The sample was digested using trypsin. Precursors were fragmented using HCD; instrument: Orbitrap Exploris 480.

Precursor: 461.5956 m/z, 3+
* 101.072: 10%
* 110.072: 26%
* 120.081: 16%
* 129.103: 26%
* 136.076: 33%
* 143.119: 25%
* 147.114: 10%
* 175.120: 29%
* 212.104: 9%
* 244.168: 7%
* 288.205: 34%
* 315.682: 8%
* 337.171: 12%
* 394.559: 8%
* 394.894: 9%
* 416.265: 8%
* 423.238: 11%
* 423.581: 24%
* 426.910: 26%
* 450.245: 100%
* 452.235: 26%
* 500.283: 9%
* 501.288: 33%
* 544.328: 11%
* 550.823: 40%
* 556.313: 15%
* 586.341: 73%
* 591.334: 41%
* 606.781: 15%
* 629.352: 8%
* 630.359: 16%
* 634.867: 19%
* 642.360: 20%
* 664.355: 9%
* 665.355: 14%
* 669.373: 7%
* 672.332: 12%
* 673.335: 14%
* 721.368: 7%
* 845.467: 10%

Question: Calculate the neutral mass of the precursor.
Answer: Using (m/z − 1.00728) × 3, the mass is 1381.765 Da.

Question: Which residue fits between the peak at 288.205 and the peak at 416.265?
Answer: Peak-to-peak difference 128.060; matches glutamine (Q), residue mass 128.059.

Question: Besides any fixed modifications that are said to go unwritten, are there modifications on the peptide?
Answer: None.

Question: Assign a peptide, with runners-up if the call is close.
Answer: NPAVRPGFQQIR
Match confidence: 0.99

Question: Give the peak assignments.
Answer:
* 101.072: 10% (Q immonium)
* 110.072: 26% (?)
* 120.081: 16% (F immonium)
* 129.103: 26% (?)
* 136.076: 33% (?)
* 143.119: 25% (?)
* 147.114: 10% (?)
* 175.120: 29% (y1)
* 212.104: 9% (b2)
* 244.168: 7% (?)
* 288.205: 34% (y2)
* 315.682: 8% (?)
* 337.171: 12% (?)
* 394.559: 8% (?)
* 394.894: 9% (?)
* 416.265: 8% (y3)
* 423.238: 11% (y7²⁺)
* 423.581: 24% (y11³⁺)
* 426.910: 26% (?)
* 450.245: 100% (?)
* 452.235: 26% (?)
* 500.283: 9% (?)
* 501.288: 33% (y8²⁺)
* 544.328: 11% (y4)
* 550.823: 40% (y9²⁺)
* 556.313: 15% (?)
* 586.341: 73% (y10²⁺)
* 591.334: 41% (?)
* 606.781: 15% (?)
* 629.352: 8% (?)
* 630.359: 16% (?)
* 634.867: 19% (y11²⁺)
* 642.360: 20% (?)
* 664.355: 9% (?)
* 665.355: 14% (?)
* 669.373: 7% (?)
* 672.332: 12% (?)
* 673.335: 14% (?)
* 721.368: 7% (?)
* 845.467: 10% (y7)